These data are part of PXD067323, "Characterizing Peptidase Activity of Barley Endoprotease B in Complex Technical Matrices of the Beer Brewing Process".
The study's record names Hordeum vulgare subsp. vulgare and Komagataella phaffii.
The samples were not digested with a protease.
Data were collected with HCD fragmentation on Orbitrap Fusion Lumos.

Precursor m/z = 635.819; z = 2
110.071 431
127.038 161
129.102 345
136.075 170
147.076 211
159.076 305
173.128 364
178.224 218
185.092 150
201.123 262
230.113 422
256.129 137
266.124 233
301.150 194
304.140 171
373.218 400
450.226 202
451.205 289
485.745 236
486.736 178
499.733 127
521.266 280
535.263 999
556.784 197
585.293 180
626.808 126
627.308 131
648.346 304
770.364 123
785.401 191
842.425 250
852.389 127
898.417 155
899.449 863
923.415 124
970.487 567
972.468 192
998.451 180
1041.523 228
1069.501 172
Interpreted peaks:
m/z 373.218: y3 +PTR
m/z 648.346: y5 +FQ
m/z 785.401: y6 +H
m/z 842.425: y7 +G
m/z 899.449: y8 +G
m/z 450.226: y8(2+)
m/z 970.487: y9 +A
m/z 485.745: y9(2+)
m/z 1041.523: y10 +A
m/z 521.266: y10(2+)
m/z 556.784: y11(2+) +A
m/z 585.293: y12(2+) +G
m/z 159.076: b2 +TG
m/z 230.113: b3 +A
m/z 301.150: b4 +A
m/z 770.364: b9
m/z 898.417: b10 +Q
m/z 626.808: prec-H2O(2+)
m/z 627.308: prec-NH3(2+)
m/z 110.071: imm(H)
Call: TGAAAGGHFQPTR (prob. 99%)
Elemental formula: C54H83N19O17
Theoretical neutral mass: 1269.6214 Da
Backbone bonds with an ion: 10 of 12
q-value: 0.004